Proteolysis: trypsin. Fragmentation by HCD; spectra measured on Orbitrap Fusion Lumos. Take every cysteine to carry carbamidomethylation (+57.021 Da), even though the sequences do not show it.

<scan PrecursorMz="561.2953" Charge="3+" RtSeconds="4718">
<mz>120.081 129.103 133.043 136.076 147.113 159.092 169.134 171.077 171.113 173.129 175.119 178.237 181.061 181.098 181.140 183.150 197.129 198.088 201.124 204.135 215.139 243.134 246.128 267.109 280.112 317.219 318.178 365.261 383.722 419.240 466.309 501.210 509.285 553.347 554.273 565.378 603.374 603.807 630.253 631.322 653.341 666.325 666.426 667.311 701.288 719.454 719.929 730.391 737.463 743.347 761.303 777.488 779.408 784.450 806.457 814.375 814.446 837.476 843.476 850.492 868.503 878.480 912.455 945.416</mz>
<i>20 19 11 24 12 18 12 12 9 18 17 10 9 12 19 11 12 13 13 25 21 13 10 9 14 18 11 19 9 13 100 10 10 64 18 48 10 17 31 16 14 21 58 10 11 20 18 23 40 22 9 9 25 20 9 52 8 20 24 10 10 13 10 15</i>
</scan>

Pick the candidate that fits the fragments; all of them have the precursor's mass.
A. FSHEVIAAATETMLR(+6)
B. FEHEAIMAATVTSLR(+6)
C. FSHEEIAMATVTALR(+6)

Option: C; peptide: FSHEEIAMATVTALR(+6).

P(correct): 99%
Peak identities:
120.081	Imm-F
181.140	y_1
365.261	y_3
466.309	y_4
501.210	b_4
565.378	y_5
630.253	b_5
666.426	y_6
719.454	y_7-H2O
737.463	y_7
814.375	b_7
850.492	y_8-H2O
868.503	y_8
945.416	b_8